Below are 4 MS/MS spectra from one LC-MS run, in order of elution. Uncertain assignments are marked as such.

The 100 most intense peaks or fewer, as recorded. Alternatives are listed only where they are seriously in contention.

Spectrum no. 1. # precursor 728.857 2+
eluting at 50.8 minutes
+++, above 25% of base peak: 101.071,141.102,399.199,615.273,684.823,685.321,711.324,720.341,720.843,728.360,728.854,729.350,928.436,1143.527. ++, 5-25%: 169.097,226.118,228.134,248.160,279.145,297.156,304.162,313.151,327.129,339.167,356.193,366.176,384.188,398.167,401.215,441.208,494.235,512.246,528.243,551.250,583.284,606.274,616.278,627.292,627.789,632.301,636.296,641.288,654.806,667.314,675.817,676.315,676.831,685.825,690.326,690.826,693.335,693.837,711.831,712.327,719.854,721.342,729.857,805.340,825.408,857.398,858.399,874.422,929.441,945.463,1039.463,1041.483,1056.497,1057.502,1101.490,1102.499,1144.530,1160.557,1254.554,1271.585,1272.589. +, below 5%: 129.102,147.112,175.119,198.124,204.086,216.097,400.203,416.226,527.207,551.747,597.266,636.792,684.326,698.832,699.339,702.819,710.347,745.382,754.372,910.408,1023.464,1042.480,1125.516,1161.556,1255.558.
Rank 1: unassigned

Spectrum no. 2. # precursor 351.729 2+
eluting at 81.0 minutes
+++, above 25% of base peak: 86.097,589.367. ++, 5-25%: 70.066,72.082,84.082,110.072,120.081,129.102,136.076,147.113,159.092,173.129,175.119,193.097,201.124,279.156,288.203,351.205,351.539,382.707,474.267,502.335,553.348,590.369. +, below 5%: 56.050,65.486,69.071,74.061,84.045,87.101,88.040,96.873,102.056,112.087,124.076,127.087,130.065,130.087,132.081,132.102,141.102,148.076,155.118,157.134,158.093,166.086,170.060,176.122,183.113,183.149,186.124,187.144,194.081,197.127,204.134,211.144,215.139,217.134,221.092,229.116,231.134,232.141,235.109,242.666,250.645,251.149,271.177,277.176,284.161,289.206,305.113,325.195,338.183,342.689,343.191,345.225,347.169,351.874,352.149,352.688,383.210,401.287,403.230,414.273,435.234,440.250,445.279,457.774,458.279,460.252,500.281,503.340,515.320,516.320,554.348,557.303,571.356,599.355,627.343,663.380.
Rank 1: unassigned

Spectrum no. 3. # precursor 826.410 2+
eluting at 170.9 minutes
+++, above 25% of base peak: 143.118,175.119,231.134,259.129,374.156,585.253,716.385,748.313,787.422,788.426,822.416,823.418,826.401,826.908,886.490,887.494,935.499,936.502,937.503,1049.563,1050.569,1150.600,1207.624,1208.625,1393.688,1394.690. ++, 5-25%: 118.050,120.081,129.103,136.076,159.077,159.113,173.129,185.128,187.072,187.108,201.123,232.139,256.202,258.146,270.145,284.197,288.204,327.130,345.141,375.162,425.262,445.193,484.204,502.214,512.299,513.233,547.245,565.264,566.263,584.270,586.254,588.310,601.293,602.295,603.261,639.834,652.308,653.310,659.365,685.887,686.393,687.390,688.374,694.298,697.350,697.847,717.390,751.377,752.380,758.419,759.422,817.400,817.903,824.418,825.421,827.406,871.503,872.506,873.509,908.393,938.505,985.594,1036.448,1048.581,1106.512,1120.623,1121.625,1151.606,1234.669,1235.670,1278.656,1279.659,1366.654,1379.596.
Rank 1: no peptide assigned

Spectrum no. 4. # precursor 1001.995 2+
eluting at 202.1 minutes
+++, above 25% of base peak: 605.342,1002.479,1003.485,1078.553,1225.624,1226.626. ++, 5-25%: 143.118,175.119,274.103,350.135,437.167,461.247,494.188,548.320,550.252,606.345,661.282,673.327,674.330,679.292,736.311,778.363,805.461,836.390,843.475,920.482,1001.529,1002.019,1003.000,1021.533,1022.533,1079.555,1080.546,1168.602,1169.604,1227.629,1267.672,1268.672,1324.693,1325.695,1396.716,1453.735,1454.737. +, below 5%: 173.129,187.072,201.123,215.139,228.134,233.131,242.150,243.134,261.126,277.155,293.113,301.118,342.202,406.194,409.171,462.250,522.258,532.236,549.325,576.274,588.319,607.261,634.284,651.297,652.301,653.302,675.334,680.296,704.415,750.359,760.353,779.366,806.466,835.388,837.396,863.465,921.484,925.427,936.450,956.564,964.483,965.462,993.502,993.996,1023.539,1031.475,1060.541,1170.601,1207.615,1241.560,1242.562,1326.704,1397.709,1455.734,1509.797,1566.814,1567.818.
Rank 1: unassigned

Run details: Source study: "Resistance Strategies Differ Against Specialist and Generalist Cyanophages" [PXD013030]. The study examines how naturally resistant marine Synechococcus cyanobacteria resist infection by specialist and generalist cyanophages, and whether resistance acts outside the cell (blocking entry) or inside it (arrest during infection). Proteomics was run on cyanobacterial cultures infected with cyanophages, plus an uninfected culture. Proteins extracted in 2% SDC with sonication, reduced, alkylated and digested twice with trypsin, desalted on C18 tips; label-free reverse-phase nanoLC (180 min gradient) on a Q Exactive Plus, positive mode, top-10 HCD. Sample details: organism: Synechococcus; treatment: cyanophage infection. Proteins were proteolysed with trypsin. Spectra were acquired by HCD fragmentation.